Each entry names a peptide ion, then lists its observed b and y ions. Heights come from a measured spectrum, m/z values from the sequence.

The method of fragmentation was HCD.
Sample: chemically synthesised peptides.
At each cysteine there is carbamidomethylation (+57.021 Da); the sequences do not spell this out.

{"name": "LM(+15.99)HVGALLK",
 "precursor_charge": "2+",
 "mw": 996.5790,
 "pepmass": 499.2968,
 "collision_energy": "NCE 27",
 "peaks": {"147.113": [320, "y1"], "260.197": [120, "y2"], "261.127": [340, "b2"], "369.237": [829, "y7(2+)"], "373.281": [20, "y3"], "398.186": [140, "b3"], "442.755": [470, "y8(2+)"], "497.254": [140, "b4"], "501.340": [370, "y5"], "554.276": [20, "b5"], "600.408": [330, "y6"], "625.313": [90, "b6"], "737.467": [999, "y7"], "738.397": [140, "b7"], "851.481": [120, "b8"]}}

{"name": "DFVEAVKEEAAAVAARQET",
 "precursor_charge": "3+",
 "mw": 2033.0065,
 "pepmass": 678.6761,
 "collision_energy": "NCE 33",
 "peaks": {"120.066": [200, "y1"], "263.103": [919, "b2"], "338.175": [30, "y6(2+)"], "362.171": [460, "b3"], "387.709": [50, "y7(2+)"], "491.214": [80, "b4"], "524.253": [80, "b9(2+)"], "533.268": [120, "y4"], "559.772": [170, "b10(2+)"], "562.251": [170, "b5"], "595.290": [120, "b11(2+)"], "604.305": [539, "y5"], "630.809": [50, "b12(2+)"], "661.319": [180, "b6"], "675.342": [999, "y6"], "687.355": [70, "y13(2+)"], "736.889": [40, "y14(2+)"], "772.407": [30, "y15(2+)"], "774.410": [460, "y7"], "829.431": [50, "b16(2+)"], "836.929": [90, "y16(2+)"], "845.448": [230, "y8"], "886.463": [100, "y17(2+)"], "916.485": [100, "y9"], "957.981": [30, "b18(2+)"], "987.522": [50, "y10"], "1047.499": [70, "b9"], "1118.536": [140, "b10"], "1189.573": [70, "b11"], "1245.607": [30, "y12"], "1260.611": [80, "b12"]}}

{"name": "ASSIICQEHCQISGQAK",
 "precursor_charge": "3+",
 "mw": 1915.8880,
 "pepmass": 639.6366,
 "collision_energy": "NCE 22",
 "peaks": {"159.076": [60, "b2"], "246.108": [30, "b3"], "359.193": [60, "b4"], "472.277": [30, "b5"], "490.262": [30, "y5"], "514.751": [30, "y9(2+)"], "579.272": [40, "y10(2+)"], "643.301": [70, "y11(2+)"], "657.782": [20, "b11(2+)"], "714.324": [20, "b12(2+)"], "723.317": [619, "y12(2+)"], "779.859": [999, "y13(2+)"], "836.401": [220, "y14(2+)"], "879.917": [450, "y15(2+)"], "891.435": [10, "y8"], "923.433": [60, "y16(2+)"]}}

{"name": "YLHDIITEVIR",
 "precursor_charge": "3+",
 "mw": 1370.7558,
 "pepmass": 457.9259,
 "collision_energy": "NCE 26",
 "peaks": {"175.119": [130, "y1"], "194.139": [10, "y3(2+)"], "265.124": [30, "b4(2+)"], "277.155": [20, "b2"], "288.203": [170, "y2"], "309.184": [100, "y5(2+)"], "321.666": [30, "b5(2+)"], "387.271": [460, "y3"], "414.214": [50, "b3"], "428.732": [50, "b7(2+)"], "516.314": [529, "y4"], "529.241": [340, "b4"], "548.311": [30, "y9(2+)"], "617.362": [999, "y5"], "642.325": [639, "b5"], "730.446": [40, "y6"], "755.409": [160, "b6"], "856.456": [20, "b7"], "985.499": [20, "b8"]}}

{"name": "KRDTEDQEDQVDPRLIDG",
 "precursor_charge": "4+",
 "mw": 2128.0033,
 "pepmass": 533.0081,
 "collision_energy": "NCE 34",
 "peaks": {"191.066": [350, "y2"], "285.203": [20, "b2"], "315.664": [20, "b5(2+)"], "335.698": [90, "y6(2+)"], "373.177": [160, "b6(2+)"], "400.230": [50, "b3"], "437.207": [130, "b7(2+)"], "501.278": [10, "b4"], "501.728": [220, "b8(2+)"], "559.241": [669, "b9(2+)"], "571.599": [40, "b14(3+)"], "573.336": [20, "y5"], "623.271": [380, "b10(2+)"], "630.321": [80, "b5"], "670.388": [999, "y6"], "672.805": [40, "b11(2+)"], "730.318": [110, "b12(2+)"], "745.348": [160, "b6"], "785.415": [80, "y7"], "856.895": [30, "b14(2+)"], "873.406": [50, "b7"], "884.484": [20, "y8"], "913.437": [20, "b15(2+)"], "1002.449": [30, "b8"], "1117.476": [40, "b9"]}}

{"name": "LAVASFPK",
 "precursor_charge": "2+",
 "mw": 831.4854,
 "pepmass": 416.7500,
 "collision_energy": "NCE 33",
 "peaks": {"147.113": [140, "y1"], "185.128": [320, "b2"], "244.166": [999, "y2"], "284.197": [20, "b3"], "391.234": [130, "y3"], "478.266": [150, "y4"], "549.303": [340, "y5"], "648.372": [350, "y6"], "719.409": [230, "y7"]}}

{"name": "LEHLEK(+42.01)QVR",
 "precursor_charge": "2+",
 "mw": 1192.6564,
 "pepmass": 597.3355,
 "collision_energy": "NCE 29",
 "peaks": {"175.119": [50, "y1"], "243.134": [40, "b2"], "274.187": [20, "y2"], "380.193": [230, "b3"], "402.246": [30, "y3"], "476.272": [999, "y7(2+)"], "493.277": [50, "b4"], "540.793": [110, "y8(2+)"], "572.352": [100, "y4"], "622.320": [30, "b5"], "701.394": [300, "y5"], "792.425": [20, "b6"], "814.478": [330, "y6"], "920.484": [20, "b7"], "951.537": [130, "y7"], "1019.552": [20, "b8"], "1080.580": [10, "y8"]}}

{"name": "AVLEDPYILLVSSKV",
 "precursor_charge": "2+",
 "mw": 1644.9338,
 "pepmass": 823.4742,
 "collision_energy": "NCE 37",
 "peaks": {"171.113": [999, "b2"], "246.181": [190, "y2"], "284.197": [310, "b3"], "333.213": [140, "y3"], "413.239": [20, "b4"], "420.245": [440, "y4"], "519.314": [290, "y5"], "528.266": [40, "b5"], "559.845": [20, "y10(2+)"], "625.319": [10, "b6"], "632.398": [240, "y6"], "745.482": [240, "y7"], "788.383": [20, "b7"], "858.566": [90, "y8"], "1021.629": [40, "y9"], "1118.682": [260, "y10"], "1233.709": [90, "y11"], "1362.751": [50, "y12"], "1475.836": [20, "y13"]}}

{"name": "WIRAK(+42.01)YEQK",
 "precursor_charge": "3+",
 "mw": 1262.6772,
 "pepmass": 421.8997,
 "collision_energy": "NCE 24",
 "peaks": {"147.113": [40, "y1"], "275.171": [50, "y2"], "349.211": [10, "b5(2+)"], "404.214": [10, "y3"], "482.764": [230, "y7(2+)"], "495.264": [20, "b7(2+)"], "539.306": [999, "y8(2+)"], "697.414": [10, "b5"]}}

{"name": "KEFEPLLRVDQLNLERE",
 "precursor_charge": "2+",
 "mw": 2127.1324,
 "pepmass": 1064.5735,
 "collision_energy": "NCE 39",
 "peaks": {"148.060": [70, "y1"], "258.145": [220, "b2"], "304.162": [679, "y2"], "405.213": [200, "b3"], "433.204": [110, "y3"], "534.256": [200, "b4"], "546.288": [140, "y4"], "614.340": [20, "b10(2+)"], "631.309": [40, "b5"], "636.339": [30, "y10(2+)"], "660.331": [130, "y5"], "678.370": [60, "b11(2+)"], "692.881": [60, "y11(2+)"], "734.912": [50, "b12(2+)"], "744.393": [70, "b6"], "773.415": [130, "y6"], "791.933": [90, "b13(2+)"], "797.949": [879, "y13(2+)"], "857.477": [90, "b7"], "862.471": [70, "y14(2+)"], "901.474": [999, "y7"], "936.005": [310, "y15(2+)"], "991.047": [110, "b16(2+)"], "1013.578": [90, "b8"], "1016.501": [190, "y8"], "1112.646": [30, "b9"], "1115.569": [210, "y9"], "1227.673": [450, "b10"], "1355.732": [40, "b11"]}}

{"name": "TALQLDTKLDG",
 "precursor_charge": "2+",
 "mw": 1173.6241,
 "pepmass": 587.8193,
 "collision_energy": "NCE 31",
 "peaks": {"173.092": [999, "b2"], "191.066": [190, "y2"], "286.176": [340, "b3"], "304.150": [40, "y3"], "414.235": [260, "b4"], "432.245": [180, "y4"], "445.235": [70, "y8(2+)"], "501.777": [180, "y9(2+)"], "527.319": [90, "b5"], "533.293": [330, "y5"], "550.303": [50, "b10(2+)"], "642.346": [60, "b6"], "648.320": [559, "y6"], "743.393": [80, "b7"], "761.404": [929, "y7"], "889.463": [400, "y8"], "984.572": [90, "b9"], "1002.547": [260, "y9"]}}

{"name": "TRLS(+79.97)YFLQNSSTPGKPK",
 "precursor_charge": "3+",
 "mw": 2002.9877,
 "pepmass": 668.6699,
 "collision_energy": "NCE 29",
 "peaks": {"147.113": [90, "y1"], "186.124": [40, "b3(2+)"], "244.166": [420, "y2"], "258.156": [40, "b2"], "263.671": [220, "y5(2+)"], "314.195": [40, "y6(2+)"], "371.240": [50, "b3"], "401.227": [60, "y8(2+)"], "424.689": [40, "b6(2+)"], "429.282": [70, "y4"], "458.248": [110, "y9(2+)"], "481.231": [40, "b7(2+)"], "522.278": [140, "y10(2+)"], "526.335": [999, "y5"], "538.238": [40, "b4"], "545.260": [50, "b8(2+)"], "578.820": [40, "y11(2+)"], "602.282": [70, "b9(2+)"], "627.382": [320, "y6"], "645.798": [140, "b10(2+)"], "701.302": [80, "b5"], "714.414": [490, "y7"], "801.446": [500, "y8"], "848.370": [919, "b6"], "915.489": [629, "y9"], "961.454": [549, "b7"], "1043.548": [180, "y10"], "1089.513": [300, "b8"], "1203.556": [40, "b9"]}}